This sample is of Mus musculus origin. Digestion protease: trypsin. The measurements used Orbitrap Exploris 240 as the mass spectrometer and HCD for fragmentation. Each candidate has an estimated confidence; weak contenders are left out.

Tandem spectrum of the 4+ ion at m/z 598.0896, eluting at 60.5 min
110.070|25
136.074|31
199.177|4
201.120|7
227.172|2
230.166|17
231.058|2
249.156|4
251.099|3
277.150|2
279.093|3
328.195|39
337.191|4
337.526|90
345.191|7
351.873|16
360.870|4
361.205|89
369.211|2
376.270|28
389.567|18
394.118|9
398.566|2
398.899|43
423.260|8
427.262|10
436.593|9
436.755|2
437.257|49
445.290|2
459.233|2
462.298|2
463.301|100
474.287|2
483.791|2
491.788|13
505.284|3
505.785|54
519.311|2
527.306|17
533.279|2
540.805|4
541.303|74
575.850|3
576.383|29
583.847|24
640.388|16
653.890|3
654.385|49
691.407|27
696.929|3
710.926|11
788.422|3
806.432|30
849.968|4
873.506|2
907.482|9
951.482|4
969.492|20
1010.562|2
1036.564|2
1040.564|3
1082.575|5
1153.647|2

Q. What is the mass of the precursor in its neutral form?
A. With 1.00728 as the proton mass, (m/z − 1.00728) × 4 = 2388.329 Da.

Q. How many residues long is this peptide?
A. Its length is 15 residues.

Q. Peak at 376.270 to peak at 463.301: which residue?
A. Taking the difference yields 87.031, in agreement with serine (S), residue mass 87.032.

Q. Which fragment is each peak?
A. [(376.27, "y1"), (463.30, "y2"), (576.38, "y3"), (691.41, "y4"), (806.43, "y5"), (969.49, "y6"), (1082.58, "y7"), (345.19, "b1"), (459.23, "b2"), (873.51, "b4"), (437.26, "b4 2+"), (1010.56, "b5"), (505.79, "b5 2+"), (337.53, "b5 3+"), (541.30, "b6 2+"), (361.21, "b6 3+"), (398.90, "b7 3+"), (654.39, "b8 2+"), (436.59, "b8 3+"), (710.93, "b9 2+"), (474.29, "b9 3+"), (849.97, "b11 2+"), (907.48, "b12 2+"), (445.29, "y2-H2O"), (788.42, "y5-H2O"), (951.48, "y6-H2O"), (533.28, "y7-NH3 2+"), (199.18, "internal LI-CO"), (201.12, "internal LS"), (227.17, "internal LI"), (231.06, "internal DD"), (249.16, "internal IY-CO"), (251.10, "internal YD-CO"), (277.15, "internal IY"), (279.09, "internal YD"), (394.12, "internal YDD"), (110.07, "H immonium"), (136.07, "Y immonium"), (230.17, "tag ion")]

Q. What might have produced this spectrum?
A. [+229.1629]-DNGK[+229.1629]HALIIYDDLSK[+229.1629] [99%]

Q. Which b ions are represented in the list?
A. b1, b2, b4, b5, b6, b7, b8, b9, b11 and b12.